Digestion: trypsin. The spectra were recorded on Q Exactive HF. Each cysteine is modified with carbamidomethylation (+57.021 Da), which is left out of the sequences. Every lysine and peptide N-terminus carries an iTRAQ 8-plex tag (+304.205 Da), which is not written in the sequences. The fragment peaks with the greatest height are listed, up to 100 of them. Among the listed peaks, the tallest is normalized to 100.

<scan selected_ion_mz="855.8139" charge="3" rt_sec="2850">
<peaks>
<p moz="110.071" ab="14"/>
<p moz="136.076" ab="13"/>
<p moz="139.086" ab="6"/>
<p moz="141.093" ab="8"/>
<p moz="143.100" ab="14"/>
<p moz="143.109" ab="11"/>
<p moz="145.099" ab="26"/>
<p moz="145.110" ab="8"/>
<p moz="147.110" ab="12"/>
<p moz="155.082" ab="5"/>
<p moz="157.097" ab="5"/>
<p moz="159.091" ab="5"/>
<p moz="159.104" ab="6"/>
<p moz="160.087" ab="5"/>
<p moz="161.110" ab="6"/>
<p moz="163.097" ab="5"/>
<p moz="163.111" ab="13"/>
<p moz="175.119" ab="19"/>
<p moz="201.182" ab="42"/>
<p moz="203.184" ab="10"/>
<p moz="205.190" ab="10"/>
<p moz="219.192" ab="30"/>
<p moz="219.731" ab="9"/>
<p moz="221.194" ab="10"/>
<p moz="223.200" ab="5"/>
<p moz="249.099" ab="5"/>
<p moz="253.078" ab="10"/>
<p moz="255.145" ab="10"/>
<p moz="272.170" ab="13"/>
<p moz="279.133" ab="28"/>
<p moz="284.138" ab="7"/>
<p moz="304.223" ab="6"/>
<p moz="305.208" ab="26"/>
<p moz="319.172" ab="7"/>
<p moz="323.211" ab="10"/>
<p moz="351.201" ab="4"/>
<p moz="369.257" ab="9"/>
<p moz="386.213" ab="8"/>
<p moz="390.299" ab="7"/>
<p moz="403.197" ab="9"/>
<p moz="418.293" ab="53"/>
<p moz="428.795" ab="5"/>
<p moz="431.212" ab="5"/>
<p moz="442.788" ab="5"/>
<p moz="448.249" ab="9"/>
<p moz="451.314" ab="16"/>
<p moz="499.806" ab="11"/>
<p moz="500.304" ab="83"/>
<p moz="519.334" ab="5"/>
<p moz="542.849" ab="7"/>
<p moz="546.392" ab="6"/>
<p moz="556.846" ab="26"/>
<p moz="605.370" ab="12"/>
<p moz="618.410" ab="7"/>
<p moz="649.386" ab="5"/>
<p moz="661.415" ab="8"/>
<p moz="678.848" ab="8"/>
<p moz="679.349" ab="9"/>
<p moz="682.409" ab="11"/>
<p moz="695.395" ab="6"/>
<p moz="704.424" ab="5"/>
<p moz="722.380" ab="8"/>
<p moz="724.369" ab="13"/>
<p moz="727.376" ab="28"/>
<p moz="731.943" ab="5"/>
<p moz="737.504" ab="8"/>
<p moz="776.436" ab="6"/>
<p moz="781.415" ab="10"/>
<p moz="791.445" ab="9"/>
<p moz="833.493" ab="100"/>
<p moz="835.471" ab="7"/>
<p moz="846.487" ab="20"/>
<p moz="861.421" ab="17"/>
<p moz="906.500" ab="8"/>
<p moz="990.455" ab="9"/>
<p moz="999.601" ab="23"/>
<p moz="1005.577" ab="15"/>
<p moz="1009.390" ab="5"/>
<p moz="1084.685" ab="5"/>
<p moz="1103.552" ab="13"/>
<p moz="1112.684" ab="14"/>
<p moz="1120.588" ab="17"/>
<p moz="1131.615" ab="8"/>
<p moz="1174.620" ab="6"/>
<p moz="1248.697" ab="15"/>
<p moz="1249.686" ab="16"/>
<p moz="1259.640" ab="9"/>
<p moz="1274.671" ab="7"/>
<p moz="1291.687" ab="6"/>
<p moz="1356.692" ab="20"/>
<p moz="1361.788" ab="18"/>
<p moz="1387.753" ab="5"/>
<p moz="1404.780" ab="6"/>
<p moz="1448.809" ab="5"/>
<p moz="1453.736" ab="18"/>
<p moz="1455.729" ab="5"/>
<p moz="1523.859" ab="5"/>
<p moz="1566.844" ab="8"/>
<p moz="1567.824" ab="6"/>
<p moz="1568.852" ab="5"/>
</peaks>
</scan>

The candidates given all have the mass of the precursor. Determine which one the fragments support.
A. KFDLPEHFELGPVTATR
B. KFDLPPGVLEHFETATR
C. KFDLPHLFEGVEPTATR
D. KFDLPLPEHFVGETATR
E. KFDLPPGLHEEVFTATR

B, peptide KFDLPPGVLEHFETATR. Matched b and y ions by option: 16 for A, 23 for B, 15 for C, 15 for D and 17 for E.

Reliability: 0.99
Peak identities:
- imm(H), 110.071
- y1, 175.119
- cleaved tag, 305.208
- int PPGV, 351.201
- b1²⁺, 369.257
- y7²⁺, 431.212
- b2²⁺, 442.788
- y4, 448.249
- b3²⁺, 500.304
- b4²⁺, 556.846
- b5²⁺, 605.370
- y12²⁺, 678.848
- y12²⁺ isotope, 679.349
- b7²⁺, 682.409
- y6, 724.369
- y13²⁺, 727.376
- b8²⁺, 731.943
- b1, 737.504
- y7, 861.421
- y8, 990.455
- b3, 999.601
- a4, 1084.685
- y9, 1103.552
- b4, 1112.684
- y11, 1259.640
- y12, 1356.692
- y13, 1453.736
- y14, 1566.844